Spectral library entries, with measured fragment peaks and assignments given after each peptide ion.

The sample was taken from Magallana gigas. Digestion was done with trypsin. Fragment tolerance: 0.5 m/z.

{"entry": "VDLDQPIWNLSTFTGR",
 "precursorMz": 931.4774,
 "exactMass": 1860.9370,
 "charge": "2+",
 "peakList": {"1291.71": [100, "y11"], "1292.72": [68, "y11 isotope"], "1081.59": [44, "y9"], "895.53": [37, "y8"], "668.45": [34, "y6 or b6"], "1082.56": [29, "y9 isotope"], "781.47": [29, "b7 or y7"], "913.80": 22, "1194.65": [20, "y10 or b10"], "896.55": [19, "y8 isotope"], "571.33": [18, "b5"], "1293.69": 14, "581.38": [14, "y5"], "1195.68": 14, "914.55": 13, "669.42": 12, "824.72": [12, "y14++"], "710.68": [12, "y12++"], "967.56": [12, "b8"], "701.66": [11, "y12-H2O++"], "782.54": 11, "922.77": [10, "precursor-H2O++"], "480.33": [10, "y4"], "553.36": [7, "b5-H2O"], "1083.53": 7, "968.53": [6, "b8 isotope"], "572.33": [6, "b5 isotope"], "646.66": [6, "y11++"], "1274.78": [6, "y11-NH3"], "910.65": 6, "1419.77": [5, "y12"], "1064.57": 5, "788.78": 5, "554.36": 5, "897.58": 5, "763.47": 5, "443.36": [5, "b4"], "1282.72": 5, "904.77": 5, "797.60": 5}}
Conf.: secure, 99%

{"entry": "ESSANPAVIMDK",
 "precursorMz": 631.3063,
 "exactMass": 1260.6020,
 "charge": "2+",
 "peakList": {"773.44": [100, "y7"], "523.92": 62, "506.26": [51, "y4"], "613.48": 47, "492.49": 45, "622.48": [43, "precursor-H2O++"], "471.24": [27, "b5-H2O"], "774.45": [27, "y7 isotope"], "738.34": [26, "b8-H2O"], "887.50": [24, "y8"], "1046.44": 24, "621.68": 23, "393.26": [20, "y3"], "614.31": 16, "1047.46": 15, "357.21": [14, "b4-H2O"], "507.34": [14, "y4 isotope"], "851.44": [13, "b9-H2O"], "605.22": [13, "y5"], "595.65": 12, "514.35": [12, "y10-H2O++"], "739.36": 9, "639.30": [9, "b7-H2O"], "524.85": 9, "493.25": 8, "888.51": [8, "y8 isotope"], "444.40": [8, "y8++"], "472.20": 8, "339.18": [7, "y6++"], "975.49": 7, "756.36": [7, "b8"], "545.49": 7, "612.50": 7, "555.07": 7, "828.43": 7, "1045.53": [6, "y10"], "596.46": 6, "852.40": 6, "983.45": [6, "b10-NH3"], "598.72": 5}}
Conf.: secure, 99%